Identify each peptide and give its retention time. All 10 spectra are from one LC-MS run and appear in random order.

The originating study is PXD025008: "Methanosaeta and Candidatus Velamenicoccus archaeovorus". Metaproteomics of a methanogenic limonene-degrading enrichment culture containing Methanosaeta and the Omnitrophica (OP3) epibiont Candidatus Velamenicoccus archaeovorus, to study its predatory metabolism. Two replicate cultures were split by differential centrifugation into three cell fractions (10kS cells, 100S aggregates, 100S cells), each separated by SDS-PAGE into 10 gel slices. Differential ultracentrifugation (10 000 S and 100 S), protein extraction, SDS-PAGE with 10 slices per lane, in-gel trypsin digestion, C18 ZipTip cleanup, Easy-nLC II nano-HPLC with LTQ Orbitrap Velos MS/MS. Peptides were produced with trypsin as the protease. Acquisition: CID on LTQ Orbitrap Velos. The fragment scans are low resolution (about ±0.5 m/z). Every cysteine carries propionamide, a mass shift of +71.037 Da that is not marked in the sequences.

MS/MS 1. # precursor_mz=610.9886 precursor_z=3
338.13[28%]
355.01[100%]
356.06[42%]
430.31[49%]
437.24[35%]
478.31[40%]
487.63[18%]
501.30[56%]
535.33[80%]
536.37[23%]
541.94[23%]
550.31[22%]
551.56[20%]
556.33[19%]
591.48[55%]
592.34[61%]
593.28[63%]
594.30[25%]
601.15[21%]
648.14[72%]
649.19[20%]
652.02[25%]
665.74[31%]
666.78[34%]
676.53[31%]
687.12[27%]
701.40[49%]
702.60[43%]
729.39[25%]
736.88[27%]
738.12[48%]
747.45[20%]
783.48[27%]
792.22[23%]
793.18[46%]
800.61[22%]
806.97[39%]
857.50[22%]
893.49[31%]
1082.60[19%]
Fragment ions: y(4) (430.31), y(5) (501.30), y(7) (729.39), y(8) (800.61), y(9) (857.50), y(16)++ (806.97), b(9)++ (487.63), b(13)++ (665.74), b(14)++ (701.40), b(15)++ (736.88), b(16)++ (793.18), y(8)-NH3 (783.48)
Top candidate: FADVTHGFVGADLAALAR 99%
tR = 66.1 min

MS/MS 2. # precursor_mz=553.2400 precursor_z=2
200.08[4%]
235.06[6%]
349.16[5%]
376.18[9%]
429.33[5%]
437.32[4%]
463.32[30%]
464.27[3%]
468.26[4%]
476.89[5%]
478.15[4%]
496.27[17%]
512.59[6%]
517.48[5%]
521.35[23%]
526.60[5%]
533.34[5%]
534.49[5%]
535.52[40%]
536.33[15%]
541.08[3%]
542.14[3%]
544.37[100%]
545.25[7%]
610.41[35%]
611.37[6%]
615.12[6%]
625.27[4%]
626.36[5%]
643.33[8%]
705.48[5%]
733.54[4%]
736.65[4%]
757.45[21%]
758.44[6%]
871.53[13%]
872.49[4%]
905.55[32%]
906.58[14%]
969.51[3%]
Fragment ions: y(3) (376.18), y(4) (463.32), y(5) (610.41), y(6) (757.45), y(7) (871.53), b(2) (235.06), b(3) (349.16), b(4) (496.27), b(5) (643.33), b(5)-H2O (625.27), b(5)-NH3 (626.36), a(4) (468.26), prec-H2O++ (544.37), y(4) isotope (464.27), y(5) isotope (611.37), y(6) isotope (758.44), y(7) isotope (872.49)
Top candidate: M(+15.99)SNFFSSNR 99%
tR = 29.4 min

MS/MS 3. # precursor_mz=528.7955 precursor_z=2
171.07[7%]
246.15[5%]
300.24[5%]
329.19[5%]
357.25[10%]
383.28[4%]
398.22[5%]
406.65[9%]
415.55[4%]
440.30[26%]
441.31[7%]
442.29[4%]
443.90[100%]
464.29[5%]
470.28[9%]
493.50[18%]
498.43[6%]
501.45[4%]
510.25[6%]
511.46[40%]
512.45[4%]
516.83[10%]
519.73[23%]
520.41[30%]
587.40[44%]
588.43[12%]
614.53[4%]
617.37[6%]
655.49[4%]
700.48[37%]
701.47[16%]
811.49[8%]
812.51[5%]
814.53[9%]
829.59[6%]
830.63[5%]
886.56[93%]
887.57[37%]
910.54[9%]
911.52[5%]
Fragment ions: y(2) (246.15), y(3) (383.28), y(4) (440.30), y(5) (587.40), y(6) (700.48), y(7) (829.59), y(8) (886.56), y(8)++ (443.90), y(9)++ (493.50), b(2) (171.07), b(4) (357.25), b(5) (470.28), b(6) (617.37), b(8) (811.49), b(9) (910.54), a(4) (329.19), prec-H2O++ (519.73), y(4) isotope (441.31), y(5) isotope (588.43), y(6) isotope (701.47), y(8) isotope (887.57), b(9) isotope (911.52)
Top candidate: AVGELFGHVK 99%
tR = 33.3 min

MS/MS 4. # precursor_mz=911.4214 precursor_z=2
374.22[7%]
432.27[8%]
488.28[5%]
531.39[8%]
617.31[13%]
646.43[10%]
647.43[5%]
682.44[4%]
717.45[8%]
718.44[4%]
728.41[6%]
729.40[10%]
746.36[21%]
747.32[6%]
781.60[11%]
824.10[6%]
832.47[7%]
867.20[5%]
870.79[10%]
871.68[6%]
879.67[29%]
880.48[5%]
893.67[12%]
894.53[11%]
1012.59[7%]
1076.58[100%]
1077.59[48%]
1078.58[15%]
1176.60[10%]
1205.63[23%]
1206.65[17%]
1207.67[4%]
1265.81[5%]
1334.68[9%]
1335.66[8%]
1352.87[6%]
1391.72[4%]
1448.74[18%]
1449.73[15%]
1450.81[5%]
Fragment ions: y(4) (432.27), y(5) (531.39), y(6) (646.43), y(7) (717.45), y(8) (832.47), y(10) (1076.58), y(11) (1205.63), y(12) (1334.68), y(13) (1448.74), y(14)++ (781.60), b(3) (374.22), b(4) (488.28), b(5) (617.31), b(6) (746.36), b(10) (1176.60), b(6)-H2O (728.41), b(6)-NH3 (729.40), y(6) isotope (647.43), b(6) isotope (747.32), y(10) isotope (1077.59), y(11) isotope (1206.65), y(12) isotope (1335.66), y(13) isotope (1449.73)
Top candidate: M(+15.99)LLNEEPM(+15.99)DADVTGVR 99%
tR = 40.8 min

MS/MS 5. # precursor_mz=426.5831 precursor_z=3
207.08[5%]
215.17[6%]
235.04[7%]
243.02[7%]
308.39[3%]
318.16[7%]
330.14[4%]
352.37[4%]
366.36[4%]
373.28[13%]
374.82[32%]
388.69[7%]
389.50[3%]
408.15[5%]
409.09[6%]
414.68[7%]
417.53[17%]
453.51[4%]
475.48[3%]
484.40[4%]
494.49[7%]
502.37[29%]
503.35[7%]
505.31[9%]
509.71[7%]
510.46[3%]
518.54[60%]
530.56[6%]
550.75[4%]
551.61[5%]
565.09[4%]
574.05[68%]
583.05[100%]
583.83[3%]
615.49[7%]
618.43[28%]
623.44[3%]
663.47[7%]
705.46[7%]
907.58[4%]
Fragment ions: y(3) (373.28), y(4) (502.37), y(5) (615.49), y(5)++ (308.39), y(7) (907.58), y(8)++ (518.54), y(9)++ (583.05), b(5) (663.47), b(7)++ (453.51), y(4)-H2O (484.40), y(9)-H2O++ (574.05), a(2) (215.17), y(4) isotope (503.35)
Top candidate: IEKEYLELLK 99%
tR = 47.5 min

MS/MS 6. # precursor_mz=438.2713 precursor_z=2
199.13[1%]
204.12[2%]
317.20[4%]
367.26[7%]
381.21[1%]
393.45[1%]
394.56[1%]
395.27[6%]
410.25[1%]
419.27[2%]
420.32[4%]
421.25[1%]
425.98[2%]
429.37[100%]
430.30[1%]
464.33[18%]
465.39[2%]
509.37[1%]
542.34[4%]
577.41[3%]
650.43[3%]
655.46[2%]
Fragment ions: y(3) (317.20), y(4) (464.33), y(5) (577.41), b(4)-NH3 (395.27), b(5)-NH3 (542.34), prec-H2O++ (429.37), y(4) isotope (465.39)
Top candidate: QGLIFLGK 99%
tR = 50.5 min

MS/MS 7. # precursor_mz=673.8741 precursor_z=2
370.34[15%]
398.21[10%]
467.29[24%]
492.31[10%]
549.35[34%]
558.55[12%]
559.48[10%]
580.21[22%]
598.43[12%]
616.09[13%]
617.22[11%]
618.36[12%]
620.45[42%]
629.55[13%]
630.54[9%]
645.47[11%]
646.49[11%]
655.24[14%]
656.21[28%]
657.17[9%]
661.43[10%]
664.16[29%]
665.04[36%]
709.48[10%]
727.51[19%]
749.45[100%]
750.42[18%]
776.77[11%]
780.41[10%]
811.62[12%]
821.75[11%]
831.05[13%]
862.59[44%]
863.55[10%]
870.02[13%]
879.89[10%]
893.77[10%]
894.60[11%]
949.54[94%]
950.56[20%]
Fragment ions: y(4) (492.31), y(5) (549.35), y(6) (620.45), y(7) (749.45), y(8) (862.59), y(9) (949.54), b(5) (398.21), b(7) (598.43), b(8) (727.51), b(6)-H2O (467.29), b(8)-H2O (709.48), b(9)-H2O (780.41), b(11)-H2O (894.60), a(5) (370.34), prec-H2O++ (665.04), y(7) isotope (750.42), y(8) isotope (863.55), y(9) isotope (950.56)
Top candidate: LGGGLSIEAGGFIR 99%
tR = 55.7 min

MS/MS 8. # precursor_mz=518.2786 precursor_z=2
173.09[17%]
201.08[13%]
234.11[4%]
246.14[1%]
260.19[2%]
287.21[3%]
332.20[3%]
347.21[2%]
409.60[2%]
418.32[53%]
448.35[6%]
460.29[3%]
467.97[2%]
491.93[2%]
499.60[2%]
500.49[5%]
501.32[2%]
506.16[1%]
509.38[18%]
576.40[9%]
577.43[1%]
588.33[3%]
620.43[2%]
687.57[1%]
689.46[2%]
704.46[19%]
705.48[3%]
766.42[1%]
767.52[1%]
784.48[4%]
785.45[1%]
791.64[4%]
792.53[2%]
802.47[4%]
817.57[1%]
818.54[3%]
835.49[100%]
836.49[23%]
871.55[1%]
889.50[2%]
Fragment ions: y(2) (234.11), y(3) (347.21), y(4) (448.35), y(5) (576.40), y(6) (704.46), y(7) (835.49), y(7)++ (418.32), y(8)++ (467.97), b(2) (201.08), b(3) (332.20), b(4) (460.29), b(5) (588.33), b(7) (802.47), b(8) (889.50), y(7)-NH3 (818.54), b(7)-H2O (784.48), a(2) (173.09), prec-H2O++ (509.38), y(5) isotope (577.43), y(6) isotope (705.48), y(7) isotope (836.49)
Top candidate: TVMQQTLSK 99%
tR = 21.0 min

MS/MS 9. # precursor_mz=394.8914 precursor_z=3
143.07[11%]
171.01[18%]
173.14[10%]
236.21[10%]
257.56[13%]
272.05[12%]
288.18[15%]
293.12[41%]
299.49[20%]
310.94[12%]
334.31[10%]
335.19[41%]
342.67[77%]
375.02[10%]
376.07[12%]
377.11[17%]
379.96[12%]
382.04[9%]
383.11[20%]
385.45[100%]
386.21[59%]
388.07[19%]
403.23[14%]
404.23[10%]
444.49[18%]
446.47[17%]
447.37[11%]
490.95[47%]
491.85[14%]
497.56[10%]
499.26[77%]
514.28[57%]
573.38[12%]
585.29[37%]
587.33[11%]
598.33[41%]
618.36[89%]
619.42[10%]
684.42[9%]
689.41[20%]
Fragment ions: y(2) (272.05), y(4) (514.28), y(5) (585.29), y(5)++ (293.12), y(6) (684.42), y(6)++ (342.67), b(5) (499.26), b(6) (598.33), b(7)++ (335.19), a(2) (173.14), y(3) or b(4) (386.21)
Top candidate: ISQGIVAQNPR 99%
tR = 21.6 min

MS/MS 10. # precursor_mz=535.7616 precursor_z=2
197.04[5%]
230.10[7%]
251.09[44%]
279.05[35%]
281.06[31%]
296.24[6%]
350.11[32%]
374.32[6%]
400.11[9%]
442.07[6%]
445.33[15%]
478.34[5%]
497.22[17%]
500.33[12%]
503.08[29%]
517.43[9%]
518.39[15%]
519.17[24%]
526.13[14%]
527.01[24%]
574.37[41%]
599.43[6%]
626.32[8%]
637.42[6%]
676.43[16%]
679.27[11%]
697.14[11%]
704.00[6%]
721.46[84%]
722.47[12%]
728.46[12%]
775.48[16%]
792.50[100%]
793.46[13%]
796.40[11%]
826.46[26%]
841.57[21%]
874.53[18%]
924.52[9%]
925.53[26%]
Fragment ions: y(3) (374.32), y(4) (445.33), y(5) (574.37), y(6) (721.46), y(7) (792.50), y(8)++ (478.34), b(2) (279.05), b(3) (350.11), b(4) (497.22), b(5) (626.32), b(7) (796.40), b(8) (924.52), y(7)-NH3 (775.48), b(6)-H2O (679.27), a(2) (251.09), prec-H2O++ (527.01), y(6) isotope (722.47), y(7) isotope (793.46)
Top candidate: DYAFEAVQK 99%
tR = 36.9 min